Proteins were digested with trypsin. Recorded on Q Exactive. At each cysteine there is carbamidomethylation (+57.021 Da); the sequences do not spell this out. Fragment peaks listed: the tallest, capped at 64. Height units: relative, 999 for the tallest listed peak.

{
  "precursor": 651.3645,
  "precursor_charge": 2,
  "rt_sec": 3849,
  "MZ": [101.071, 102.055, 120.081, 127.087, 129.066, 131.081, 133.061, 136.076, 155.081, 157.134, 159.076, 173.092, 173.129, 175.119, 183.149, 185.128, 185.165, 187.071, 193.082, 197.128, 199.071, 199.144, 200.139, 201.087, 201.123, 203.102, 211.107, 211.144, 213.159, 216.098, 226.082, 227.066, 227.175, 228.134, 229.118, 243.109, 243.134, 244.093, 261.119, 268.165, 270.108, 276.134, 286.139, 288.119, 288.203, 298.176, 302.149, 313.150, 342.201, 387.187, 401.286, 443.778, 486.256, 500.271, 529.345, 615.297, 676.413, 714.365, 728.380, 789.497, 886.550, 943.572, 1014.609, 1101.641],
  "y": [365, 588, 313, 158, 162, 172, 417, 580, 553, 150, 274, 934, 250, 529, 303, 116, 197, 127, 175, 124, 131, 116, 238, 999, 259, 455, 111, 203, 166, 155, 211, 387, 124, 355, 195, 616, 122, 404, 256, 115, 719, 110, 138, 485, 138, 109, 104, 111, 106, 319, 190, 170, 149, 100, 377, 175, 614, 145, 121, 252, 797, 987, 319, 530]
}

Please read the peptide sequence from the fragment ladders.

With m/z 651.3645 and charge 2+, the precursor has a neutral mass of 1300.714 Da.

y fragments, read from the C-terminus, starting with one water and one proton (19.018):
y1 175.119: +156.101 = R
y2 288.203: +113.084 = L/I
y3 401.286: +113.083 = L/I
y4 529.345: +128.059 = Q
y5 676.413: +147.068 = F
y6 789.497: +113.084 = L/I
y7 886.550: +97.053 = P
y8 943.572: +57.022 = G
y9 1014.609: +71.037 = A
y10 1101.641: +87.032 = S
From the final y ion to the full peptide (MH+): 200.08 = maybe A + E; order not shown

The b-ion series, read from the N-terminus, with a start of 1.007 (one proton):
b2 201.087: +200.080 = maybe A + E; order not shown
b3 288.119: +87.032 = S

These steps get as far as <gap 200.080>SAGPLFQLLR, leaving the gaps open. Leu and Ile weigh the same, so both are written L.

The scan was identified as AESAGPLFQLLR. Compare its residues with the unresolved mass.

200.080: AE, 200.080 by calculation
The whole peptide comes to 1300.714 Da, against 1300.714 measured.

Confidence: 0.99
Matched peaks: 101.071 (Imm-Q); 102.055 (Imm-E); 120.081 (Imm-F); 127.087 (int. GP-28); 129.066 (int. AG); 131.081 (int. SA-28); 155.081 (int. GP); 159.076 (int. SA); 173.092 (a2); 175.119 (y1); 183.149 (int. PL-28); 201.087 (b2); 211.144 (int. PL); 216.098 (int. SAG); 227.175 (int. LL); 268.165 (int. GPL); 270.108 (b3-18); 276.134 (int. FQ); 288.119 (b3); 288.203 (y2); 313.150 (int. SAGP); 401.286 (y3); 443.778 (y7^2); 529.345 (y4); 676.413 (y5); 789.497 (y6); 886.550 (y7); 943.572 (y8); 1014.609 (y9); 1101.641 (y10)